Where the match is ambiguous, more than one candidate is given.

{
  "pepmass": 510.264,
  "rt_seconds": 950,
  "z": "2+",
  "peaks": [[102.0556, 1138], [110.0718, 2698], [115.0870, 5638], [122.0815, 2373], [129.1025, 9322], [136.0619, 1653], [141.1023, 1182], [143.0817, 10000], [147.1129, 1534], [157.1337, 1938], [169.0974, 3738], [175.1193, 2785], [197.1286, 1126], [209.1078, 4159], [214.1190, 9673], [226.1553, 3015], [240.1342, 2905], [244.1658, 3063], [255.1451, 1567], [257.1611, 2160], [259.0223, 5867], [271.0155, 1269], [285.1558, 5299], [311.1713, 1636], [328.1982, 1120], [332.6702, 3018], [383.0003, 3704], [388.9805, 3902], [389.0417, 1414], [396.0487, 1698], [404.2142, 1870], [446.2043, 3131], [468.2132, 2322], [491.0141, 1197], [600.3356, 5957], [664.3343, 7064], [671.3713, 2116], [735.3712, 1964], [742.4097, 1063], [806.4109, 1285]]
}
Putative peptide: AAAAAPVSSM(+15.99)K
P(correct): 0.99
Lower-ranked matches: n/a
Modifications: oxidation on M10; Formula: C42H74N12O15S; Calculated monoisotopic mass: 1018.5117 Da; Explained intensity: 58%; Backbone bonds with an ion: 6 of 10; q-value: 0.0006; Order not fixed by the main ion series: P6-V7, S8-M10
Explained peaks: 115.0870 a(2)+; 129.1025 y(1)-H2O+; 143.0817 b(2)+; 147.1129 y(1)+; 214.1190 b(3)+; 240.1342 int. AAP; 257.1611 a(4)+; 285.1558 b(4)+; 311.1713 int. AAAP; 332.6702 y(6)++; 404.2142 y(4)-CH4SO+; 468.2132 y(4)+; 600.3356 y(6)-CH4SO+; 664.3343 y(6)+; 671.3713 y(7)-CH4SO+; 735.3712 y(7)+; 742.4097 y(8)-CH4SO+; 806.4109 y(8)+

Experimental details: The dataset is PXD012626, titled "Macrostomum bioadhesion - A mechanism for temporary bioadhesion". Sample source (organism): Macrostomum lignano. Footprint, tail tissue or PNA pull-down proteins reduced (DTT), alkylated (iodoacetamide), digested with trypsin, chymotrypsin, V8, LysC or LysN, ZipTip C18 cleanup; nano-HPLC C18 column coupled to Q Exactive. Sample details: strain: DV1. Digestion protease: trypsin. Spectra were recorded on Q Exactive using HCD fragmentation.